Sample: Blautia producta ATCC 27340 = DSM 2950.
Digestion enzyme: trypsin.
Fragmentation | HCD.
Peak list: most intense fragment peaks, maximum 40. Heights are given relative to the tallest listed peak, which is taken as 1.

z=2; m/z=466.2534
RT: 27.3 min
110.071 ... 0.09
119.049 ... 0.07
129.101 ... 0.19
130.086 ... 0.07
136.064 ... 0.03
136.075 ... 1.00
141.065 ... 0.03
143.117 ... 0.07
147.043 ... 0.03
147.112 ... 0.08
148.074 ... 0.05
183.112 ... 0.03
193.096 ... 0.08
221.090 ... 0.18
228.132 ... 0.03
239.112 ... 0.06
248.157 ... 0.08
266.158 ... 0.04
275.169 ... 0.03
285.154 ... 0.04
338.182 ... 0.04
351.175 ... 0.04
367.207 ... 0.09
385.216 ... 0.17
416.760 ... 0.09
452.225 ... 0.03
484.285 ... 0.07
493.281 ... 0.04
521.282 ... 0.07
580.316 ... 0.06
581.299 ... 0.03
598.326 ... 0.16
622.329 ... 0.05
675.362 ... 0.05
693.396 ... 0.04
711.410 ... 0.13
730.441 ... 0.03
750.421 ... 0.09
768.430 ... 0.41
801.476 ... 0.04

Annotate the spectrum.
y1 +K at 147.112 | y2 +T at 248.157 | y3 +H at 385.216 | y4 +V at 484.285 | y5 +N at 598.326 | y6 +L at 711.410 | y7 +G at 768.430 | b2 +YG at 221.090 | y1-H2O at 129.101 | y1-NH3 at 130.086 | y3-H2O at 367.207 | y5-H2O at 580.316 | y5-NH3 at 581.299 | y6-H2O at 693.396 | y7-H2O at 750.421 | a2 at 193.096 | int. LN at 228.132 | int. HT at 239.112 | int. GLN at 285.154 | int. VHT at 338.182 | int. NVH at 351.175 | int. NVHT at 452.225 | imm(H) at 110.071 | imm(Y) at 136.075

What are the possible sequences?
YGLNVHTK (confident)

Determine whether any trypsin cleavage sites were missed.
No missed cleavages.

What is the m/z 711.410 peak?
Ion y6 is the peak at m/z 711.410: the last 6 residues (LNVHTK), charge 1+.

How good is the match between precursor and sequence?
Referenced to the computed m/z of 466.2534, the error is -0.1 ppm.